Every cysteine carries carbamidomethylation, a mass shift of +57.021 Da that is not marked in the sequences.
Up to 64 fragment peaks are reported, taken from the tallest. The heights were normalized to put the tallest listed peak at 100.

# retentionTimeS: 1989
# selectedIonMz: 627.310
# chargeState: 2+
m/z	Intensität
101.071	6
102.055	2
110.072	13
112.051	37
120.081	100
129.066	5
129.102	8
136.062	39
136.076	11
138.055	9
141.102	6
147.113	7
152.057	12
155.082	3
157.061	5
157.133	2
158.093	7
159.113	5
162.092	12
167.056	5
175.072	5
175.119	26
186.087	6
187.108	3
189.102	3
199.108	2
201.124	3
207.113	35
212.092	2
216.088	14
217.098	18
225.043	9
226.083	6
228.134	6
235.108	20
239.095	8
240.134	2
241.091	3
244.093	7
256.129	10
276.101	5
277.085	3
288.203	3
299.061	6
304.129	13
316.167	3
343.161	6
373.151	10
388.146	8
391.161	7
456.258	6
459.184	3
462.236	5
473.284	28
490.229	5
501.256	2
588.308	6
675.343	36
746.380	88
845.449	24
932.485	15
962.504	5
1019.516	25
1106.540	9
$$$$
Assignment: FSSSVASDNAIR [firm]
Modifications: none
Bonds covered: 10 of 11
Source protein: Low-density lipoprotein receptor-related protein 2 (LRP2, P98164)
Protein positions: 2114-2125
Taxon: Homo sapiens
Ion assignments: 175.119 -> y1 +R, 288.203 -> y2 +I, 473.284 -> y4 +NA, 588.308 -> y5 +D, 675.343 -> y6 +S, 746.380 -> y7 +A, 845.449 -> y8 +V, 932.485 -> y9 +S, 1019.516 -> y10 +S, 1106.540 -> y11 +S, 235.108 -> b2 +FS, 158.093 -> y1-NH3, 456.258 -> y4-NH3, 501.256 -> y10-H2O 2+, 217.098 -> b2-H2O, 304.129 -> b3-H2O, 391.161 -> b4-H2O, 490.229 -> b5-H2O, 207.113 -> a2, 157.061 -> internal-SS-H2O, 159.113 -> internal-SV-CO, 175.072 -> internal-SS, 186.087 -> internal-NA, 187.108 -> internal-SV, 388.146 -> internal-ASDN, 120.081 -> Imm-F

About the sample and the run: The sample material stems from Homo sapiens. The sample: material: urine; extract: strong anion exchange eluate, 0.8 M NaCl, chondroitinase ABC; method: Q Exactive, HCD. The technique used to fragment the peptides was HCD.